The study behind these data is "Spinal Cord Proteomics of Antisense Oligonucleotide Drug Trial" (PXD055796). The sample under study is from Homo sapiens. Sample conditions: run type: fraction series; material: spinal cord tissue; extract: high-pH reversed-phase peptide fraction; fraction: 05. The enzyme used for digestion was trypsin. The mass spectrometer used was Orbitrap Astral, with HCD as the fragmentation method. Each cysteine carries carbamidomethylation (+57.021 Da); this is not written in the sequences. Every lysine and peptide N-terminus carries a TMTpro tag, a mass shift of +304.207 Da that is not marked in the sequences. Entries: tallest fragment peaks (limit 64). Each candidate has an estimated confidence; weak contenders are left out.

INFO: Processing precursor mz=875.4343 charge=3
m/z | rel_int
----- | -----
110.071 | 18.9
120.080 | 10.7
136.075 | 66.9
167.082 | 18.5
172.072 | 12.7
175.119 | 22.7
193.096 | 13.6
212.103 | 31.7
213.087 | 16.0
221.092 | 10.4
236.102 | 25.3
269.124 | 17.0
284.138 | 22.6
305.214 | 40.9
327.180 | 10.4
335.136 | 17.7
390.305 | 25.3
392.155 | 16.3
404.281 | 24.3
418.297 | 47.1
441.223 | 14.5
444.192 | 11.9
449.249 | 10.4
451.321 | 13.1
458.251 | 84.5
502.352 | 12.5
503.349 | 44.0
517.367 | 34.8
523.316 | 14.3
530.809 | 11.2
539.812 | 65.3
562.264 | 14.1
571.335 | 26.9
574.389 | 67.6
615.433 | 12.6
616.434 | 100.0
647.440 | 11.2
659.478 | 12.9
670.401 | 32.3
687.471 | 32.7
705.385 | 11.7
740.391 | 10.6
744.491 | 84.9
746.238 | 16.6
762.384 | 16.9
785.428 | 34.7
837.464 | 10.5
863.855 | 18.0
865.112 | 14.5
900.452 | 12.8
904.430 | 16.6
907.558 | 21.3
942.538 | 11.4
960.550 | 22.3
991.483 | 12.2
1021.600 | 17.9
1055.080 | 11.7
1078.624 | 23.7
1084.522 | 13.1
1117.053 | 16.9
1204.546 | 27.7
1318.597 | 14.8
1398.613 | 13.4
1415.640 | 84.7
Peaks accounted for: 136.075 is immonium Y; 172.072 is int NG; 175.119 is y1; 193.096 is int GY-CO; 212.103 is int PN; 221.092 is int GY; 269.124 is int PNG; 284.138 is int PW; 305.214 is cleaved tag; 335.136 is int GYN; 390.305 is a1; 392.155 is int GYNG; 418.297 is b1; 441.223 is y3-NH3; 458.251 is y3; 517.367 is b2; 571.335 is y4; 574.389 is b3; 659.478 is a4; 670.401 is y5; 687.471 is b4; 744.491 is b5; 785.428 is y6; 900.452 is y7; 907.558 is b6; 1021.600 is b7; 1078.624 is b8; 1204.546 is y10; 1318.597 is y11; 1398.613 is y12-NH3; 1415.640 is y12
Assignment: IVGIGYNGMPNGCSDDVLPWR (confidence 99%)
Mods: only the fixed ones
Calculated mass: 2623.2848 Da
Error: -1.4 ppm
Explained intensity: 60%
Backbone bonds with an ion: 17 of 20
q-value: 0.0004
Organism: Homo sapiens